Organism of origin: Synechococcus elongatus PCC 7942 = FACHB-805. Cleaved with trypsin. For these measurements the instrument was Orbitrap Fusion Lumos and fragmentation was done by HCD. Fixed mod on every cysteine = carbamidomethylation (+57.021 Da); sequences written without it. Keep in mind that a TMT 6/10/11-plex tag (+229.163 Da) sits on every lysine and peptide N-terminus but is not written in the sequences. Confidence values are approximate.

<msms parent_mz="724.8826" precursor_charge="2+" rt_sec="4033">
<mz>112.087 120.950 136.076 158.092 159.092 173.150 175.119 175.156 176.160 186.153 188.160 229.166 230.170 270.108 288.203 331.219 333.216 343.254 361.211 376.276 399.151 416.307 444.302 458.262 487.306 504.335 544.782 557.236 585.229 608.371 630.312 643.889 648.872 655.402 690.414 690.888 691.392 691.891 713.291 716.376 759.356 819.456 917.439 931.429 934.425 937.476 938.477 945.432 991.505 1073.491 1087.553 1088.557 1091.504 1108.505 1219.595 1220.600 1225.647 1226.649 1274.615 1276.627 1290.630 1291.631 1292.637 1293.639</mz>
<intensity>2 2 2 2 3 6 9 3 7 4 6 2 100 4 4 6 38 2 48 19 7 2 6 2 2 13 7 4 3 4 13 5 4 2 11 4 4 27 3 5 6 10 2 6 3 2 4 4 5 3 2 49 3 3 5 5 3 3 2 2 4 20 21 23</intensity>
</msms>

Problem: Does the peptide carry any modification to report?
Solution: Nope.

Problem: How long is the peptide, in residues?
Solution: Length: 8 residues.

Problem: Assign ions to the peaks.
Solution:
y1	376.276
y2	504.335
y3	690.414
y4	819.456
y6	991.505
y7	1088.557
y7²⁺	544.782
b1	361.211
b2	458.262
b4	630.312
b5	759.356
b6	945.432
b7	1073.491
a1	333.216
a6	917.439
precursor-NH3²⁺	716.376
internal-PGD	270.108
internal-PGDE	399.151
internal-PGDEW	585.229
internal-PGDEWQ	713.291
imm(W)	159.092
whole tag	230.170

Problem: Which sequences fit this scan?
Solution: MPGDEWQK
Assignment confidence: 99%

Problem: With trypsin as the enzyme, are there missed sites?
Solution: No missed sites.

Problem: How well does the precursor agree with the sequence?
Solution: The deviation from the calculated m/z of 724.8840 is -2.0 ppm.